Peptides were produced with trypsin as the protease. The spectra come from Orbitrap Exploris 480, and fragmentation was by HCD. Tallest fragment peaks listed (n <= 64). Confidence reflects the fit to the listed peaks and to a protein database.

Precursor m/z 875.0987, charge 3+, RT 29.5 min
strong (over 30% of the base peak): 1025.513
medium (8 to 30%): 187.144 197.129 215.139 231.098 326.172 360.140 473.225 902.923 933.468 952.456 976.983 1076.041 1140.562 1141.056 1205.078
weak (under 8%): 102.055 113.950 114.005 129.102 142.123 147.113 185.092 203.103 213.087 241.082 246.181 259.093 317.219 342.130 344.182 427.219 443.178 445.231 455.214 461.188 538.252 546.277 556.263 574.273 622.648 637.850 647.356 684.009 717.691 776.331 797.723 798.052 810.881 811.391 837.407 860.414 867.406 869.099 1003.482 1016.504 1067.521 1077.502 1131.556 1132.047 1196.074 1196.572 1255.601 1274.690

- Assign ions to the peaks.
  E immonium (102.055), y1-H2O (129.102), y1 (147.113), int PS (185.092), a2 (187.144), b2-H2O (197.129), int TE-CO (203.103), int TE-H2O (213.087), b2 (215.139), int TE (231.098), int EE-H2O (241.082), y2 (246.181), int EE (259.093), y3 (317.219), b3-H2O (326.172), int TEE-H2O (342.130), b3 (344.182), int TEE (360.140), a4 (445.231), b4-H2O (455.214), int TEET (461.188), b4 (473.225), a5 (546.277), b5-H2O (556.263), b5 (574.273), y12++ (637.850), y7 (647.356), b8-H2O (837.407), precursor-H2O+++ (869.099), y17++ (933.468), y18++ (976.983), y19-H2O++ (1016.504), y19++ (1025.513), y20-NH3++ (1067.521), y20++ (1076.041), y21-H2O++ (1131.556), y21-NH3++ (1132.047), y21++ (1140.562), y21++ isotope (1141.056), y22-H2O++ (1196.074), y22-NH3++ (1196.572), y22++ (1205.078), y23++ (1255.601), y12 (1274.690)

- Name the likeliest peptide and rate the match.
  LTEETPSPFMTDKLRDDMGAAAVK (secure, 99%)

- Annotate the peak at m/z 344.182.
  You are looking at b3 at m/z 344.182, which corresponds to the first 3 residues (LTE), charge 1+.